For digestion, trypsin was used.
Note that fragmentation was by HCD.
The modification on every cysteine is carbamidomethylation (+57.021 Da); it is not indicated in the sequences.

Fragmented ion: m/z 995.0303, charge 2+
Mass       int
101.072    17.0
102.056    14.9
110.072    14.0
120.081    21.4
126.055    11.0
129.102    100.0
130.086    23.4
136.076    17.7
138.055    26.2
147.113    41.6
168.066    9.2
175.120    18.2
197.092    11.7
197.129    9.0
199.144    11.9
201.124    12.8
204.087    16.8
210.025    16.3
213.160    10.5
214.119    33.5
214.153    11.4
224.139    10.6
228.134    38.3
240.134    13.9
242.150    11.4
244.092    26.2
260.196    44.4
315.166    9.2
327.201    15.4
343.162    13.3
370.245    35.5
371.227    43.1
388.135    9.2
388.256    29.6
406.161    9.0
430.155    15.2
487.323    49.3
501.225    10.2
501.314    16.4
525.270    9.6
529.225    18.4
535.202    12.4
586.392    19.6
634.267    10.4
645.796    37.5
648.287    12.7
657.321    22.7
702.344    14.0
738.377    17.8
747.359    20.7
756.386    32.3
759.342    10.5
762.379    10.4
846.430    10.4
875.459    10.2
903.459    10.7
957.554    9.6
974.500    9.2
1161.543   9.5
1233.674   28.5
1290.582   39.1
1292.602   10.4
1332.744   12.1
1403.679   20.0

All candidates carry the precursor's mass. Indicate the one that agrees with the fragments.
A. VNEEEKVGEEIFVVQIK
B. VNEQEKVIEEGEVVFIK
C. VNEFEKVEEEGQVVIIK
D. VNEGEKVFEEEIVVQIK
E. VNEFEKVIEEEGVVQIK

Option D: VNEGEKVFEEEIVVQIK. b and y ions with a match: 9 for A, 5 for B, 8 for C, 19 for D and 11 for E.

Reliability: 99%
Matched peaks: y1 +K 147.11, y2 +I 260.20, y3 +Q 388.26, y4 +V 487.32, y5 +V 586.39, y8 +EEI 957.55, y10 +FE 1233.67, y11 +V 1332.74, b2 +VN 214.12, b3 +E 343.16, b5 +GE 529.23, b6 +K 657.32, b7 +V 756.39, b8 +F 903.46, b10 +EE 1161.54, b11 +E 1290.58, b11^2+ 645.80, b12 +I 1403.68, b12^2+ 702.34, y1-H2O 129.10, y1-NH3 130.09, y3-H2O 370.25, y3-NH3 371.23, b2-NH3 197.09, b7-H2O 738.38, a3 315.17, a8 875.46, int. VV 199.14, int. IV 213.16, int. QI-CO 214.15, int. VQ 228.13, int. QI 242.15, int. NE 244.09, int. VVQ 327.20, int. EEE 388.14, int. FEE 406.16, int. NEGE 430.16, int. FEEE 535.20, imm. Q 101.07, imm. E 102.06, imm. F 120.08